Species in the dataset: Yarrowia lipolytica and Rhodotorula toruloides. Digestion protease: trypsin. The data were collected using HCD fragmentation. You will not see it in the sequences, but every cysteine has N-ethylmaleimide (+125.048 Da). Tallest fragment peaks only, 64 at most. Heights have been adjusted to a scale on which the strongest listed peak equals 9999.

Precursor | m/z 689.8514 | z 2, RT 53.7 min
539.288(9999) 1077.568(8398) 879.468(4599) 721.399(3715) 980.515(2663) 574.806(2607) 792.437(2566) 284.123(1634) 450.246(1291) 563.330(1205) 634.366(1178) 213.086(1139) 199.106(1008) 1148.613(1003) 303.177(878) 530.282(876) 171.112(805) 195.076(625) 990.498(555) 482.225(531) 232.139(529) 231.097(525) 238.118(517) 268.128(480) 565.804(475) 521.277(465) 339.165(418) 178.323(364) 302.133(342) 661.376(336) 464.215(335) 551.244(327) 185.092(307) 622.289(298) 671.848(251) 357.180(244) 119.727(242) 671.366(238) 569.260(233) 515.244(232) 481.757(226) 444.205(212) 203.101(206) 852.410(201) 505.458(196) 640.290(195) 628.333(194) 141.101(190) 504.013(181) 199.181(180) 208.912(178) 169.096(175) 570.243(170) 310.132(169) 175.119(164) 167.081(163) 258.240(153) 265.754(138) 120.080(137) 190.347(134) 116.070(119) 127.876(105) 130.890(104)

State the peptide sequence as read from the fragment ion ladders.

Converting the precursor at m/z 689.8514 (2+) to neutral mass gives 1377.688 Da.

y series, read from the C-terminus, starting from water plus a proton (19.018):
y1 175.119: +156.101 = R
y2 232.139: +57.020 = G
y3 303.177: +71.038 = A
y4 450.246: +147.069 = F
y5 563.330: +113.084 = L/I
y6 634.366: +71.036 = A
y7 721.399: +87.033 = S
y8 792.437: +71.038 = A
y9 879.468: +87.031 = S
y10 980.515: +101.047 = T
y11 1077.568: +97.053 = P
y12 1148.613: +71.045 = A
The whole peptide (MH+) lies 230.08 above the last y ion, matching a gap (could be E + T, in either order)

Reading from the N-terminal end, the b series starts at a proton (1.007):
b2 231.097: +230.090 = a gap (could be E + T, or M + V, in either order)
b3 302.133: +71.036 = A

Reading, N- to C-terminus: <230.090>APTSASALFAGR (unresolved stretches are given as masses). Any L could be I.

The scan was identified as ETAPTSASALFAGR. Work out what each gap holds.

230.090: ET, 230.090 by calculation
Whole peptide: calculated 1377.689 Da, measured 1377.688.

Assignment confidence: 0.99
What each peak is: 539.288 is y11^2+; 1077.568 is y11; 879.468 is y9; 721.399 is y7; 980.515 is y10; 574.806 is y12^2+; 792.437 is y8; 284.123 is b3-H2O; 450.246 is y4; 563.330 is y5; 634.366 is y6; 213.086 is b2-H2O; 199.106 is internal PT; 1148.613 is y12; 303.177 is y3; 530.282 is y11-H2O^2+; 171.112 is internal PT-CO; 482.225 is b5-H2O; 232.139 is y2; 231.097 is b2; 565.804 is y12-H2O^2+; 302.133 is b3; 569.260 is b6-H2O; 515.244 is internal PTSASA; 481.757 is y10-H2O^2+; 444.205 is internal PTSAS; 203.101 is a2; 640.290 is b7-H2O; 141.101 is internal AP-CO; 169.096 is internal AP; 175.119 is y1; 120.080 is F immonium